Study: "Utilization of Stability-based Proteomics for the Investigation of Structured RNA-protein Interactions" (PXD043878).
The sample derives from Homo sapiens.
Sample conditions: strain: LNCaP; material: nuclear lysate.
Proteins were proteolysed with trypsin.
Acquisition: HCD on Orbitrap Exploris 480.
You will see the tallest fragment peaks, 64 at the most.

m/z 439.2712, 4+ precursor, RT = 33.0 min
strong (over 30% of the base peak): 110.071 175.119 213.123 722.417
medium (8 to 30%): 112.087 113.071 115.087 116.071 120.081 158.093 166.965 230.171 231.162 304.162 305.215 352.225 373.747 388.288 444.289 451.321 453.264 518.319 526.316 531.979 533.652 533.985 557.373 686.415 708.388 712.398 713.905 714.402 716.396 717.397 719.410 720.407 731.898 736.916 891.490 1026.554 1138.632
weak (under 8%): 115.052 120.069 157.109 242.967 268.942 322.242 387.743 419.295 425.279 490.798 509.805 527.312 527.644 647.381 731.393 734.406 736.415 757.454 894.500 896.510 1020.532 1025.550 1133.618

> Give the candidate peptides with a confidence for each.
(+304.21)-RLEAMLK(+304.21)ER [99%]

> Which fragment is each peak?
112.087 imm. R-NH3 | 157.109 y1-H2O | 158.093 y1-NH3 | 175.119 y1 | 231.162 b1++ | 304.162 y2 | 305.215 tag ion | 352.225 b3++ | 387.743 b4++ | 425.279 y4++ | 453.264 b5++ | 490.798 y5++ | 509.805 b6++ | 526.316 y6++ | 557.373 b2-NH3 | 647.381 y8++ | 686.415 b3-NH3 | 757.454 b4-NH3